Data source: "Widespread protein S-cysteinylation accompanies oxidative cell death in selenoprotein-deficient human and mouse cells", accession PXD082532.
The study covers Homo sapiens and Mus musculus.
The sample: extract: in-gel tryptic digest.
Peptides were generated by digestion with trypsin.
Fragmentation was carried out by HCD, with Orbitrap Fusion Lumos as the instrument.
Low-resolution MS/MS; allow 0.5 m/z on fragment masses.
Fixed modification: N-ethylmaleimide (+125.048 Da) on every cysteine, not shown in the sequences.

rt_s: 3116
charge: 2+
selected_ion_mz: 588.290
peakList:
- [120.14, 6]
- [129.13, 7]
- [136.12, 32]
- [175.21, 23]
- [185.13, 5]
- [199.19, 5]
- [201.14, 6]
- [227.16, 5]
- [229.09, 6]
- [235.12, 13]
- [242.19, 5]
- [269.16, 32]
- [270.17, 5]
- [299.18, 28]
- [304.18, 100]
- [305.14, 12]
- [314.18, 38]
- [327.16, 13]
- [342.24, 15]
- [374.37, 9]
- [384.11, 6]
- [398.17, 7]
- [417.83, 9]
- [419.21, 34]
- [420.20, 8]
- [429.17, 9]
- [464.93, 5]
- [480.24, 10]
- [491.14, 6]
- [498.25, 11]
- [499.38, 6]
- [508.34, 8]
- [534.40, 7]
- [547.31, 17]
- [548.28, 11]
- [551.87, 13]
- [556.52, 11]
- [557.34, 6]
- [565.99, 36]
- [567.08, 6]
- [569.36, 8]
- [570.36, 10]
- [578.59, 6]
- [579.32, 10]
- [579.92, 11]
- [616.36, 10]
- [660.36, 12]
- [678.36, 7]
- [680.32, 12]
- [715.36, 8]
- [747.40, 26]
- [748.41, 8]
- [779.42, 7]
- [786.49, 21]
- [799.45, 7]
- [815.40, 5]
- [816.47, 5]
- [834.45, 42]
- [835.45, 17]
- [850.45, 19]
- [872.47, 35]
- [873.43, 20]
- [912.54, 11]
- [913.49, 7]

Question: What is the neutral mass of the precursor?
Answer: 1174.565 Da, from (m/z − 1.00728) × 2.

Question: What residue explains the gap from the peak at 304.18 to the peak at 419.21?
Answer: A gap of 115.03 fits aspartate (D), residue mass 115.03.

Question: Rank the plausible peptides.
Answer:
1. CLSSLKDER, 0.99

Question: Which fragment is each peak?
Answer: y1+ +R (175.21), y2+ +E (304.18), y3+ +D (419.21), y4+ +K (547.31), y5+ +L (660.36), y6+ +S (747.40), y6++ (374.37), y7+ +S (834.45), y7++ (417.83), b2+ +CL (342.24), b3+ +S (429.17), b7+ (872.47), y7-H2O+ (816.47), b4-H2O+ (498.25), a1+ (201.14), a2+ (314.18), p-H2O++ (579.32), y3+ 13C (420.20), y6+ 13C (748.41), y7+ 13C (835.45), b7+ 13C (873.43)

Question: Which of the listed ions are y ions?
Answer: y1, y2, y3, y4, y5, y6 and y7.

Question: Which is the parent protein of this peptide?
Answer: 6-phosphogluconate dehydrogenase, decarboxylating (PGD, P52209, Homo sapiens), residues 289 to 297.